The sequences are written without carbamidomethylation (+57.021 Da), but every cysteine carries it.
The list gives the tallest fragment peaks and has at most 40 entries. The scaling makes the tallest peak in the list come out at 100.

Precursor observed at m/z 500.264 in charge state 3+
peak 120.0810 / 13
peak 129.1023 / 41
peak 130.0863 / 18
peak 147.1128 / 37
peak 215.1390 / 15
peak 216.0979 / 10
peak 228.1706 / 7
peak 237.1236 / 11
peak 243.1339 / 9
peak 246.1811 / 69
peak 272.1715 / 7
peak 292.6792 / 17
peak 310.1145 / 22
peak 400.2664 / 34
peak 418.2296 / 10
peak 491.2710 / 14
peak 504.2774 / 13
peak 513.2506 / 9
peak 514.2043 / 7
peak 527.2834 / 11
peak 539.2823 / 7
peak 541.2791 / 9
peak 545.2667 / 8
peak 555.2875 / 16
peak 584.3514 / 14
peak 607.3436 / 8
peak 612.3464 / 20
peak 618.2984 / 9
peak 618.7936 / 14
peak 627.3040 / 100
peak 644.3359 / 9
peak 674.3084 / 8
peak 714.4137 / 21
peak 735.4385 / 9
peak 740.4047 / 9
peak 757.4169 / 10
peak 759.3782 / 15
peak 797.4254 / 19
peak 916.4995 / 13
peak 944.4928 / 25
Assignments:
b12++ 627.3040
y2 246.1811
y1-H2O 129.1023
y1 147.1128
b9 944.4928
HGD internal 310.1145
b6 612.3464
b8 797.4254
y1-NH3 130.0863
y5 555.2875
y7 759.3782
b12-NH3++ 618.7936
a6 584.3514
a9 916.4995
imm F 120.0810
y4 418.2296
b7 740.4047
b12-H2O++ 618.2984
b10++ 541.2791
y2-H2O 228.1706
Possible sequences:
1) IDRGGIQGFHGDVK, very strong, 99%
Molecular formula: C65H103N21O20
Calculated mass: 1497.7688 Da
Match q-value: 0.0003
Source protein: Hyphally regulated cell wall protein 1 (HYR1, Q5AL03)
Taxon: Candida albicans
Neutral mass: 1497.770 Da
Order taken from the database: I1-I6, G11-D12

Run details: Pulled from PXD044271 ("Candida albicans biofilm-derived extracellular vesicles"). Organism of origin: Candida albicans. Proteomic identification of proteins carried by extracellular vesicles isolated from 48-h biofilms of Candida albicans, used to study the vesicles' roles in caspofungin tolerance, biofilm detachment and proteolytic activity. The deposited run covers vesicles from strain SC5314. Conditions of this sample: strain: SC5314; material: biofilm-derived extracellular vesicles; medium: RPMI 1640 with HEPES; time: 48 h biofilm growth. Digestion protease: trypsin. The instrument was Q Exactive HF.